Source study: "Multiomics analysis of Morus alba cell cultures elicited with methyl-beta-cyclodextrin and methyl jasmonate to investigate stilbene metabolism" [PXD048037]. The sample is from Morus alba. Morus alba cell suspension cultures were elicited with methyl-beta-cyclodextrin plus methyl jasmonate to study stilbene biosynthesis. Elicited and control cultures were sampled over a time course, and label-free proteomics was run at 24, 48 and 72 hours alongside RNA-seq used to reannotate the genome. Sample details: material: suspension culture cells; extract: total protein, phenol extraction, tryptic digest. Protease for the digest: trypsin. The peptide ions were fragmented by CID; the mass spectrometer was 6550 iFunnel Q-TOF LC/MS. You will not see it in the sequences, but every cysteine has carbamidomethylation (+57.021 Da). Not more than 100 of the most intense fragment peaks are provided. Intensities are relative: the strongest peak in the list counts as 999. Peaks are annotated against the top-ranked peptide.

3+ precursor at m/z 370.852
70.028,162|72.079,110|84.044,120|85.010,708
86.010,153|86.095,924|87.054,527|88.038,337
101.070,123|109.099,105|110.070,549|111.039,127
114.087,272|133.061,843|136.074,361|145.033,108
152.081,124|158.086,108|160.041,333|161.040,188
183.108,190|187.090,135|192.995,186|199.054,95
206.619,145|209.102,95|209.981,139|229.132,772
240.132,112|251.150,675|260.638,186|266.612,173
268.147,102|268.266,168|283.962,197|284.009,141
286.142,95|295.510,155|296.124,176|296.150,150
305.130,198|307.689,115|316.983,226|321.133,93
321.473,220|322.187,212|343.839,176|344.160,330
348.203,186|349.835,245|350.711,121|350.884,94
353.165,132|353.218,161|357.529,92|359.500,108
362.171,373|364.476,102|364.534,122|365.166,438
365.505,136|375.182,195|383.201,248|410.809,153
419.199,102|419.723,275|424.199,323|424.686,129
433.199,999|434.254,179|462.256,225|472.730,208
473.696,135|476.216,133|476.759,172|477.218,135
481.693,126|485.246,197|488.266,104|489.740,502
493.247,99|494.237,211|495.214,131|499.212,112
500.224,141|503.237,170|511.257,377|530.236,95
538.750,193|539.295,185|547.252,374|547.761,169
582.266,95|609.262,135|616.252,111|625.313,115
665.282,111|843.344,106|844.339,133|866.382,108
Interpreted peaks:
- y1 +N, 133.061
- y3 +HL, 383.201
- y4 +Q, 511.257
- b2 +LH, 251.150
- b3 +A, 322.187
- b4 +Y, 485.246
- b7 2+ +DQH, 433.199
- b8 2+ +L, 489.740
- y4-H2O, 493.247
- y4-NH3, 494.237
- y5-NH3, 609.262
- y5-NH3 2+, 305.130
- y7-NH3, 843.344
- b5-H2O, 582.266
- b7-H2O 2+, 424.199
- b7-NH3 2+, 424.686
- parent-NH3 3+, 365.166
- imm(Q-NH3), 84.044
- imm(L/I), 86.095
- imm(N), 87.054
- imm(D), 88.038
- imm(Q), 101.070
- imm(H), 110.070
- imm(Y), 136.074
Best match: LHAYDQHLN (0.90)
Elemental formula: C49H71N15O15 | Explained intensity: 40% | Backbone bonds with an ion: 7 of 8 | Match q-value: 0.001 | Source protein: Sm domain-containing protein (L484_016776, W9S4C7) | Location: 39-47 | Measured neutral mass: 1109.534 Da | Order not fixed by the main ion series: L1-H2